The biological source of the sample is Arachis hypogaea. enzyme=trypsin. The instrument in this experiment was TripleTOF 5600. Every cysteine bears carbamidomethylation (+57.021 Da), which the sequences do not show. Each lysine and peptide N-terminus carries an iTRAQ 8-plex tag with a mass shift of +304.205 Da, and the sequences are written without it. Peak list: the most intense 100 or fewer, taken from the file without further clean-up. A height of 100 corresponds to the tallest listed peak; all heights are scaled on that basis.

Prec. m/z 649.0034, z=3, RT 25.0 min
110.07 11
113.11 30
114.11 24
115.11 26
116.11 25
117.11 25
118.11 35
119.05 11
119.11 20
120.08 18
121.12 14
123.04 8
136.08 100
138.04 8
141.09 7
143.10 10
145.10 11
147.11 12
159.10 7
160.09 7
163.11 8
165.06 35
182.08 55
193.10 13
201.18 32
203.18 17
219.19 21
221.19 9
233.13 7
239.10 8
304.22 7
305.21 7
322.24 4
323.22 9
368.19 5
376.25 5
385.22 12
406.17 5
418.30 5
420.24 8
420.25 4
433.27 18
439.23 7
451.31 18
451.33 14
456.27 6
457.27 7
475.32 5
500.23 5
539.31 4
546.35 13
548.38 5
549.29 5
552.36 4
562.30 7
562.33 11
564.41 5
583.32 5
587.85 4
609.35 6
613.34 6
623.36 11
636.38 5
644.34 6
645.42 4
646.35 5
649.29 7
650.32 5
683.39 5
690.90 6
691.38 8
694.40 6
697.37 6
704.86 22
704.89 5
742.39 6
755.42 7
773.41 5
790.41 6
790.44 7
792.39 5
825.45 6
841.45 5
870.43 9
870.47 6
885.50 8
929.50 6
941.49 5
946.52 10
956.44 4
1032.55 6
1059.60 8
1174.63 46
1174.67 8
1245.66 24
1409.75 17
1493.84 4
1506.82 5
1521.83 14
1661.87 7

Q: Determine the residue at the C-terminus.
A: Y, that is, tyrosine.

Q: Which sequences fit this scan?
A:
1. QELDRLN[Deamidated]AYIQGGY: 95%

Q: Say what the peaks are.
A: 113.11 (reporter ion); 114.11 (reporter ion); 115.11 (reporter ion); 116.11 (reporter ion); 117.11 (reporter ion); 118.11 (reporter ion); 119.11 (reporter ion); 121.12 (reporter ion); 136.08 (immonium Y); 182.08 (y1); 239.10 (y2); 406.17 (y4-H2O); 433.27 (b1); 704.86 (b9++); 773.41 (b4-NH3); 790.41 (b4); 825.45 (b11++); 929.50 (b5-NH3); 946.52 (b5); 1059.60 (b6); 1174.63 (b7); 1245.66 (b8); 1521.83 (b10)

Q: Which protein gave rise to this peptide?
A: CBS domain-containing protein (Ahy_B01g051553, A0A445AM64), residues 222 to 235; number of other genes with the same peptide: 2.

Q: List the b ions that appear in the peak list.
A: b1, b4, b5, b6, b7, b8, b9, b10 and b11.

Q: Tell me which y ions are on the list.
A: y1 and y2.

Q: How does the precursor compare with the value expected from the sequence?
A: Taking 649.0038 as the calculated m/z, the error equals -0.6 ppm.